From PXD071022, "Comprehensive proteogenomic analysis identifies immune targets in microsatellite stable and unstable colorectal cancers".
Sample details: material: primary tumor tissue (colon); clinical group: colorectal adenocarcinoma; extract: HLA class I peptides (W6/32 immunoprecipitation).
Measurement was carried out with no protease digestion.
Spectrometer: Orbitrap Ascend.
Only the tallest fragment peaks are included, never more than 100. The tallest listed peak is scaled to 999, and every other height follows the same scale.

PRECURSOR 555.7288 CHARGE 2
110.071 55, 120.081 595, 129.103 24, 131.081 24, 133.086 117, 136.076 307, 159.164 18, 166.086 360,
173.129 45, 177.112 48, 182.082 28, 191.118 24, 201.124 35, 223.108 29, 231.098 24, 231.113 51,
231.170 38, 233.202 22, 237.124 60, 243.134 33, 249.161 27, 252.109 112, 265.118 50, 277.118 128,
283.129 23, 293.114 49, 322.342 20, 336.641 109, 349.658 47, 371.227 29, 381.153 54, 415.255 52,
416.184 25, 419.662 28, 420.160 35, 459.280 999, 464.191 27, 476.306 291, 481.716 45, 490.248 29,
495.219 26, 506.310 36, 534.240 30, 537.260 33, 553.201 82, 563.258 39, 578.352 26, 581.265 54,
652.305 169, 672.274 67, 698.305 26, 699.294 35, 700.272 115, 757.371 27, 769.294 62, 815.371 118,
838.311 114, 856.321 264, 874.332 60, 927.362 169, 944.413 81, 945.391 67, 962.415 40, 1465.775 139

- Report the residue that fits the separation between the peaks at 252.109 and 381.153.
  The step is 129.044; glutamate (E) has residue mass 129.043 and matches it.

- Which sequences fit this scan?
  NHEDGFSSAF - secure, 99%

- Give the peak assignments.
  imm F 120.081; y1 166.086; b8-H2O 856.321; b9-H2O 927.362; b6 700.272; b2 252.109; b5 553.201; a6 672.274; b7-H2O 769.294; y2 237.124; b8 874.332; imm H 110.071; b3 381.153
Probable second peptide in the scan: NHETVAYEF (2+, m/z 555.25): b5 581.265; b6 652.305; b7 815.371; b8 944.413